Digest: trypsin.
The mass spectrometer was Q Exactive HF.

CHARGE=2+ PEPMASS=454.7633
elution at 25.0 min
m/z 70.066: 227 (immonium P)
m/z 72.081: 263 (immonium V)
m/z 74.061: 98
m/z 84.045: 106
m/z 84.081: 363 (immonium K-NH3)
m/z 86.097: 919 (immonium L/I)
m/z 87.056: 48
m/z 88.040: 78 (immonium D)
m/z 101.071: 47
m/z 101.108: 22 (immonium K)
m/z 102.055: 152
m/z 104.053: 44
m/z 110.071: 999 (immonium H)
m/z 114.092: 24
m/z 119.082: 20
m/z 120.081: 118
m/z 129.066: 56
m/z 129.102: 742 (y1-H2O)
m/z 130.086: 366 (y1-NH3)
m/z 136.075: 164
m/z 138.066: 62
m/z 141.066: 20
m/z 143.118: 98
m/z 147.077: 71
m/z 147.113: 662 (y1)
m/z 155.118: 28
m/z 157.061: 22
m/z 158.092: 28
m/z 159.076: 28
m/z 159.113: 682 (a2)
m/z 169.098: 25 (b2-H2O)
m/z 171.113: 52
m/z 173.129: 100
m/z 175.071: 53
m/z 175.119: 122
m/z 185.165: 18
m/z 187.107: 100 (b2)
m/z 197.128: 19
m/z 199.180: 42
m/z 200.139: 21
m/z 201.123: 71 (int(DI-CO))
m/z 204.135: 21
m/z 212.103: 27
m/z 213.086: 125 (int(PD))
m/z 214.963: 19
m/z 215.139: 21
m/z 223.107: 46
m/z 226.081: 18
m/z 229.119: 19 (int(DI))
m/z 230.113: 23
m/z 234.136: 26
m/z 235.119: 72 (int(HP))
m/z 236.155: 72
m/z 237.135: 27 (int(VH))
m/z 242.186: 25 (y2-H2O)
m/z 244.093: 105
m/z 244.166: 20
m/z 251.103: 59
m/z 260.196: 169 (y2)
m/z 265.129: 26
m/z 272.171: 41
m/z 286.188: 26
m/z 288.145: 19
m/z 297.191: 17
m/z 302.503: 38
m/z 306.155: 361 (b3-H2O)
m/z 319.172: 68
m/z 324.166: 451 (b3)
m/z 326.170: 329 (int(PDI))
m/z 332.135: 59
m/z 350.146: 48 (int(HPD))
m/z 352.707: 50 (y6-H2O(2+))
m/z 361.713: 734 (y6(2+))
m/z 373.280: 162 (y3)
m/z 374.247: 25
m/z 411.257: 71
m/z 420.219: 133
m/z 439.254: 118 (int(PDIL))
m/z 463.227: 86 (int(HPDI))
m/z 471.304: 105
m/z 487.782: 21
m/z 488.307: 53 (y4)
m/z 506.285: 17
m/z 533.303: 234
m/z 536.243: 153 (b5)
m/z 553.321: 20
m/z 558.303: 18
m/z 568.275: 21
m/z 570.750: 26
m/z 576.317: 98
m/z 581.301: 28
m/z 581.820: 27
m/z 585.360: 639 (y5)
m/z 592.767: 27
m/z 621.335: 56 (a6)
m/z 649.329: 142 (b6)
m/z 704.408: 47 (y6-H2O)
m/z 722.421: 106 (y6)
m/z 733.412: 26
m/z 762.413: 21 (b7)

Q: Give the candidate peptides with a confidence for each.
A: SVHPDILK (secure, 99%)

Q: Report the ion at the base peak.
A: The m/z 110.071 peak is immonium H, meaning the immonium ion of histidine.

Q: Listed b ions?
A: b2, b3, b5, b6 and b7.